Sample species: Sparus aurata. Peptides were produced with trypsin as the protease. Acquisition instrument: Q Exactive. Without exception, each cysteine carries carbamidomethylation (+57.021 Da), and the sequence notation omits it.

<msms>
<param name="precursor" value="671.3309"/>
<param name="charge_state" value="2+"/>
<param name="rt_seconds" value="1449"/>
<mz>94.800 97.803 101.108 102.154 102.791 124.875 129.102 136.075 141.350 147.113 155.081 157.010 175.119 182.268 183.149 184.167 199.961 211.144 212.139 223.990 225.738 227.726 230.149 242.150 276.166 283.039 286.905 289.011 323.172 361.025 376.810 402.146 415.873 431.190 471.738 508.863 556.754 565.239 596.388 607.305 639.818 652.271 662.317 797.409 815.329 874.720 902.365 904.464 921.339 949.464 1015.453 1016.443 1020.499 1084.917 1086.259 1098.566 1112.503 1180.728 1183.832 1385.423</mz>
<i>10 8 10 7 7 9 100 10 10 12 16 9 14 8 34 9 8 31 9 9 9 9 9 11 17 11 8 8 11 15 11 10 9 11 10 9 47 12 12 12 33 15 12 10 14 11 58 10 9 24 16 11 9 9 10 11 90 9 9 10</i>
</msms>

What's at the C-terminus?
The residue is arginine (R).

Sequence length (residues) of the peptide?
It contains 11 residues.

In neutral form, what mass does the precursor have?
That works out to 1340.647 Da: (m/z − 1.00728) × 2.

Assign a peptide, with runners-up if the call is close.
{"KTPLSYSCETR": "strong"}

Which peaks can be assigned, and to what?
m/z 101.108: a1+
m/z 136.075: Y immonium
m/z 175.119: y1+
m/z 212.139: b2-H2O+
m/z 230.149: b2+
m/z 276.166: y2+
m/z 556.754: y9++
m/z 565.239: y4+
m/z 652.271: y5+
m/z 662.317: precursor-H2O++
m/z 815.329: y6+
m/z 902.365: y7+
m/z 1015.453: y8+
m/z 1112.503: y9+

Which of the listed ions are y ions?
y1, y2, y4, y5, y6, y7, y8 and y9.

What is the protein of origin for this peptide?
Complement C3-like (LOC115582874, A0A671YQN5), residues 694 to 704 (not unique: other genes encoding it, 2).

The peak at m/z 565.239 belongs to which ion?
The identity of the m/z 565.239 peak is y4+: the last 4 residues (CETR), charge 1+.

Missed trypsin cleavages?
1 skipped, after K1.